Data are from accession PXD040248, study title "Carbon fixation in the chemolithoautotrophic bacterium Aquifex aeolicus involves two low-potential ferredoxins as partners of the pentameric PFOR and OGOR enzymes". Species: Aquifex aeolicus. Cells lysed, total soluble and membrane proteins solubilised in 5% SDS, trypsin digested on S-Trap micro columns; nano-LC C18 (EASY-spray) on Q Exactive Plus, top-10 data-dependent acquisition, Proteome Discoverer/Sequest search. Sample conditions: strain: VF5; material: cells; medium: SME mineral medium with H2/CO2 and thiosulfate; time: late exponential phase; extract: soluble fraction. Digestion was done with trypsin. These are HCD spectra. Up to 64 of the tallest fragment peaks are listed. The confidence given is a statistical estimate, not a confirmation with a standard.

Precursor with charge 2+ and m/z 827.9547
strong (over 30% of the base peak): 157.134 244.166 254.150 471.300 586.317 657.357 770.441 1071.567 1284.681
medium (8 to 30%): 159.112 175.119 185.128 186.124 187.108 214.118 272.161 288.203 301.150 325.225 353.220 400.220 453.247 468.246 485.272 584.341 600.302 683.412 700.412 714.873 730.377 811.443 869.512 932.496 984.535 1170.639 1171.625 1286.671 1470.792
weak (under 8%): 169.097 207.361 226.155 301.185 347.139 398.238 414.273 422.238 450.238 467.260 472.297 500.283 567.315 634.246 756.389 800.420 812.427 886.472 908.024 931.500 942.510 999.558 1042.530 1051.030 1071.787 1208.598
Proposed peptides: {"AISVNVSDVIAN[Deamidated]GGLPK": "99%"}
Formula: C72H123N19O25 | Calculated mass: 1653.8938 Da | Mass error: +0.7 ppm | Cleavages seen: 12 of 16 | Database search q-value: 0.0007 | Taxon: Aquifex aeolicus | Precursor neutral mass: 1653.895 Da | Order taken from the database: A1-I2, N12-G13, G14-L15, P16-K17
Assignments: a2 at 157.13 | internal SV-CO at 159.11 | internal SV-H2O at 169.10 | b2 at 185.13 | internal VN-CO at 186.12 | internal SV at 187.11 | internal VN at 214.12 | y2-H2O at 226.16 | y2 at 244.17 | b3-H2O at 254.15 | b3 at 272.16 | internal SVN at 301.15 | b4-H2O at 353.22 | internal SVNV at 400.22 | y4 at 414.27 | b5-H2O at 467.26 | b5-NH3 at 468.25 | b5 at 485.27 | b6-NH3 at 567.32 | b6 at 584.34 | y6 at 586.32 | y7 at 657.36 | y8 at 770.44 | y9 at 869.51 | y10 at 984.54 | y11 at 1071.57 | y12 at 1170.64 | y13 at 1284.68 | y15 at 1470.79